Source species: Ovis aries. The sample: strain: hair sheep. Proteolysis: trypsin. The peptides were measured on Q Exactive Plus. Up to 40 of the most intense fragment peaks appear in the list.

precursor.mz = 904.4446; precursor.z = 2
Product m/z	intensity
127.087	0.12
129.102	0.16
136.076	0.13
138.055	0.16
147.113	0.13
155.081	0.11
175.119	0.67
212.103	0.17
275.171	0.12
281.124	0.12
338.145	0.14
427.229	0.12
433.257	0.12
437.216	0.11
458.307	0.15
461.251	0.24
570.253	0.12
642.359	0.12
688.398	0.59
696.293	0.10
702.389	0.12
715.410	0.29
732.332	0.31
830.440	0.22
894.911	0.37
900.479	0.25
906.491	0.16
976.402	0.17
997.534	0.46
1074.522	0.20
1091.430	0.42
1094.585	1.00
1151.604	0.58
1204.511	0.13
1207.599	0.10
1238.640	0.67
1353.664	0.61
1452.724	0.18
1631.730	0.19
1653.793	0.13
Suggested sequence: GPGGSVDSGPPPDTELGIR
Assignment confidence: 99%
PTMs: none
Chemical formula: C76H122N22O29
Monoisotopic mass: 1806.8748 Da
Mass error: -0.1 ppm
Share of listed intensity explained: 60%
Cleavages seen: 12 of 18
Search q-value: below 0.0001
Fragment annotation: a2 = 127.087, b2 = 155.081, y1 = 175.119, b3 = 212.103, b5-18 = 338.145, b6-18 = 437.216, y4 = 458.307, b7 = 570.253, y6 = 688.398, b9-18 = 696.293, y8 = 900.479, y9 = 997.534, y10 = 1094.585, y11 = 1151.604, y12 = 1238.640, y13 = 1353.664, y14 = 1452.724, y17 = 1653.793